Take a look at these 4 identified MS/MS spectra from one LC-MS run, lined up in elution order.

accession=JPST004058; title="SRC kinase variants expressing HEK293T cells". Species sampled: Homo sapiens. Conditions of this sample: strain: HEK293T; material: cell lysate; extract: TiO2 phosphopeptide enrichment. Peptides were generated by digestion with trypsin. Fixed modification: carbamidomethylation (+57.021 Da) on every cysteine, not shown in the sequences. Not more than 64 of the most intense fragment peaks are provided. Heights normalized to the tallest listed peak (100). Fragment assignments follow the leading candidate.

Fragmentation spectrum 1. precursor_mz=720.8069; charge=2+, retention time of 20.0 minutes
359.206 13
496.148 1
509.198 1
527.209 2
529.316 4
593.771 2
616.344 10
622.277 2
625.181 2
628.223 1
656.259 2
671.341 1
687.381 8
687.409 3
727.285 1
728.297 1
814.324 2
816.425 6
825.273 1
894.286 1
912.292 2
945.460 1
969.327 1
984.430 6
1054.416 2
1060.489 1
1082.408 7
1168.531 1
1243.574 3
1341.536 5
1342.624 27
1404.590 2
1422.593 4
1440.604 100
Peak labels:
359.21 → y3
529.32 → y5
616.34 → y6
687.38 → y7
816.43 → y8
945.46 → y9
1060.49 → y10
1341.54 → y13
496.15 → b5
625.18 → b6
825.27 → b8
912.29 → b9
969.33 → b10
1082.41 → b11
593.77 → y12-H3PO4^2+
1243.57 → y13-H3PO4
622.28 → y13-H3PO4^2+
527.21 → b6-H3PO4
656.26 → b7-H3PO4
727.29 → b8-H3PO4
814.32 → b9-H3PO4
894.29 → b9-H2O
984.43 → b11-H3PO4
1168.53 → b13-H3PO4
1054.42 → a11
1440.60 → precursor
Assignment: VGGS(+79.97)DEEASGIPSR - 99%
Share of listed intensity explained: 82%; Protein's organism: Homo sapiens

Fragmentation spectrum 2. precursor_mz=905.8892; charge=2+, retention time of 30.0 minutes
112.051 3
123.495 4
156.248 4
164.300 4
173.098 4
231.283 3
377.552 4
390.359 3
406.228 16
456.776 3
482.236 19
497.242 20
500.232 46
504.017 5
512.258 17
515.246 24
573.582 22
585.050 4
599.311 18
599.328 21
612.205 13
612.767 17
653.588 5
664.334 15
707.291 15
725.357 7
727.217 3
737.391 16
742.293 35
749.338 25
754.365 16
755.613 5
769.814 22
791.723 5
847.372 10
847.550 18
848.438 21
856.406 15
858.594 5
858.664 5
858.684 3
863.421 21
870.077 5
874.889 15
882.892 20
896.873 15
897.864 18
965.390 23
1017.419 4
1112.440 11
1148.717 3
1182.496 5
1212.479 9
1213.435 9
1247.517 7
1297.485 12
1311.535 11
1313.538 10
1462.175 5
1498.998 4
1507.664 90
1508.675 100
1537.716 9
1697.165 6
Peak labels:
1212.48 → y9
1311.54 → y10
1507.66 → y12
500.23 → b5
599.31 → b6
847.37 → b8
896.87 → precursor-H2O^2+
1508.68 → y12 isotope
Assignment: SSEPVVTM(+15.99)SVEY(+79.97)QMK - 90%
Share of listed intensity explained: 32%; Protein's organism: Homo sapiens

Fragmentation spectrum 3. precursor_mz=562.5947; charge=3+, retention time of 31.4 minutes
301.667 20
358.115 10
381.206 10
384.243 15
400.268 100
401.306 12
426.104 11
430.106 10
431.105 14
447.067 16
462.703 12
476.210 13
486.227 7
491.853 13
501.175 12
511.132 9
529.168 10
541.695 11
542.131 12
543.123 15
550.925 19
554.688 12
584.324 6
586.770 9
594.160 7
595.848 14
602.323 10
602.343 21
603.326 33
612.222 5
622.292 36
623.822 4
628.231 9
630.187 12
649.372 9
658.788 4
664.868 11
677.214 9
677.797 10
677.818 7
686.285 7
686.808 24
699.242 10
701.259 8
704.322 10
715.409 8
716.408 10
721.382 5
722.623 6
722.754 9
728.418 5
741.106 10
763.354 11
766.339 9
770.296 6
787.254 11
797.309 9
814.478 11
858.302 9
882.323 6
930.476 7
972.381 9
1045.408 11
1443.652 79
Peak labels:
400.27 → y3
602.32 → y5
301.67 → y5^2+
715.41 → y6
814.48 → y7
586.77 → y9^2+
622.29 → y10^2+
686.81 → y11^2+
1443.65 → y12
529.17 → AY(+79.97)DV internal
Assignment: EIAEAY(+79.97)DVLSDPRK - 99%
Share of listed intensity explained: 35%; Protein's organism: Homo sapiens

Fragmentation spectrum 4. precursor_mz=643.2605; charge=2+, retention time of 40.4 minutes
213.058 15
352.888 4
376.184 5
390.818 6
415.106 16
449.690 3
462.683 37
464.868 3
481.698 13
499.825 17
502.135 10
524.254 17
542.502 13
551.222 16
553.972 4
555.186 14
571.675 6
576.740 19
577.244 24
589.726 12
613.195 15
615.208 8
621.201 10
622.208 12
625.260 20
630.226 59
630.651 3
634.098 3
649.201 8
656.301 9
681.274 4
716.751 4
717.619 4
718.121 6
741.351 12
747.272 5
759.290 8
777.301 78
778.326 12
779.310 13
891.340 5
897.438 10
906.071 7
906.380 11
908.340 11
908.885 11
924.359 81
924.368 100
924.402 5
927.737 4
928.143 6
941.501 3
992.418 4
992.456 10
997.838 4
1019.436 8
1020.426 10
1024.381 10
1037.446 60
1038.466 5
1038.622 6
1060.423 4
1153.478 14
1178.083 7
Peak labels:
656.30 → y5
630.23 → b5
777.30 → b6
924.37 → b7
462.68 → b7^2+
1037.45 → b8
576.74 → b9^2+
613.20 → b5-NH3
759.29 → b6-H2O
1019.44 → b8-H2O
1020.43 → b8-NH3
376.18 → FLD internal
502.14 → SGNY(+79.97) internal
577.24 → b9^2+ isotope
Assignment: KSGNY(+79.97)FFLDD - 99%
Share of listed intensity explained: 47%; Protein's organism: Homo sapiens